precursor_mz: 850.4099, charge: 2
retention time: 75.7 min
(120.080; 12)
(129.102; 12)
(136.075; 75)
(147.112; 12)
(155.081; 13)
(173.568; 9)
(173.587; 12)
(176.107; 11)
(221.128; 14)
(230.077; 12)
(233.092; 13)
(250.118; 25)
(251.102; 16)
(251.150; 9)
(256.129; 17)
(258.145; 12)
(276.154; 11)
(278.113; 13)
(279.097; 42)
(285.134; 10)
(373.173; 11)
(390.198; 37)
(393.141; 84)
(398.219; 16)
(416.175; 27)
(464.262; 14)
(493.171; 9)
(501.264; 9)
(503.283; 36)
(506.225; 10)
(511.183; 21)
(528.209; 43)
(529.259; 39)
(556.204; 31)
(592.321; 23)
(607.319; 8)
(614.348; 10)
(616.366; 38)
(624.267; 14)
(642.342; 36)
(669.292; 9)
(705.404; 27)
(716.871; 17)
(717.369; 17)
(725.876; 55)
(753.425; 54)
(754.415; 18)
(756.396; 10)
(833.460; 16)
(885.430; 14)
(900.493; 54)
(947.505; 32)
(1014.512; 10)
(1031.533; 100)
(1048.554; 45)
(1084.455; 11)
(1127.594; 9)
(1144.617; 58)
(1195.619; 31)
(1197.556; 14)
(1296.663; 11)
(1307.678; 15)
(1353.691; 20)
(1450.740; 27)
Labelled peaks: 120.080 imm. F | 129.102 y1-H2O | 136.075 imm. Y | 147.112 y1 | 230.077 internal DN | 250.118 internal NY-CO | 251.102 a2 | 251.150 internal HL | 258.145 y2-H2O | 276.154 y2 | 278.113 internal NY | 279.097 b2 | 285.134 internal FH | 373.173 y3-NH3 | 390.198 y3 | 393.141 b3 | 398.219 internal FHL | 416.175 internal MFH | 503.283 y4 | 506.225 internal DNYI | 528.209 a4 | 529.259 internal IMFH | 556.204 b4 | 616.366 y5 | 669.292 b5 | 753.425 y6 | 900.493 y7 | 1014.512 y8-NH3 | 1031.533 y8 | 1084.455 b8 | 1127.594 y9-NH3 | 1144.617 y9 | 1307.678 y10
What it could be:
1. YDNYIMFHLINEK	99%
Modified residues: none
Monoisotopic mass: 1698.8076 Da
Mass error: -1.4 ppm
Cleavages seen: 11 of 12
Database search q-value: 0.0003
Protein match: Major urinary protein 4 (Mup4, P11590)
Protein's organism: Mus musculus
Observed mass: 1698.805 Da
Residues the ladder does not order: Y1-D2

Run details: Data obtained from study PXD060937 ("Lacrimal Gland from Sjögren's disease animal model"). Origin (species): Mus musculus. The sample: material: lacrimal gland; strain: NOR/LtJ (NOD-derived); health: Sjögren's disease model (dry eye); time: 38 weeks of age; extract: urea lysate, S-Trap tryptic digest. The protease used was trypsin. Instrument and fragmentation method: Orbitrap Fusion ETD, HCD.